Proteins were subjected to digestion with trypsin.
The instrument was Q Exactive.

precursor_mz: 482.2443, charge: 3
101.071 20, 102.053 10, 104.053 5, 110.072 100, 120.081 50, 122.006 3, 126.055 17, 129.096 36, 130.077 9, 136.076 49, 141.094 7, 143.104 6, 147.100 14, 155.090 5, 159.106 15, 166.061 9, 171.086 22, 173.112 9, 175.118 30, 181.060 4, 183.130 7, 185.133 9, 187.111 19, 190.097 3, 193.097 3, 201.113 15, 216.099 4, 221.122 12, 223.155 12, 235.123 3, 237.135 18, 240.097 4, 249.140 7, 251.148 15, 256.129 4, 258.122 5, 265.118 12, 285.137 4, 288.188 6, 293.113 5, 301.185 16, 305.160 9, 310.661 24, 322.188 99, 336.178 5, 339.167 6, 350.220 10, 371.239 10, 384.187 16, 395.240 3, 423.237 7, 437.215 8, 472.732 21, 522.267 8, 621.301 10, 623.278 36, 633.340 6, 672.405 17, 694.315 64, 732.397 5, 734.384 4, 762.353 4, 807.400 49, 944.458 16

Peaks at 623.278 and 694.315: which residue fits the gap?
The step is 71.037; alanine (A) has residue mass 71.037 and matches it.

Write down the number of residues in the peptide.
Length: 13 residues.

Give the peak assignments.
y1 +R (175.118); y2 +F (322.188); y3 +D (437.215); y5 +GE (623.278); y6 +A (694.315); y7 +L (807.400); y8 +H (944.458); y8++ (472.732); y9++ +V (522.267); b2 +QS (216.099); y2-NH3 (305.160); b4-H2O (384.187); b6-NH3 (621.301); b6-H2O++ (310.661); b7-NH3 (734.384); a1 (101.071); internal HL-CO (223.155); internal VH (237.135); internal HL (251.148); internal VHL (350.220); internal SVVH (423.237); immonium H (110.072); immonium F (120.081)

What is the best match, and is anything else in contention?
QSSVVHLAGEDFR (confident, 99%)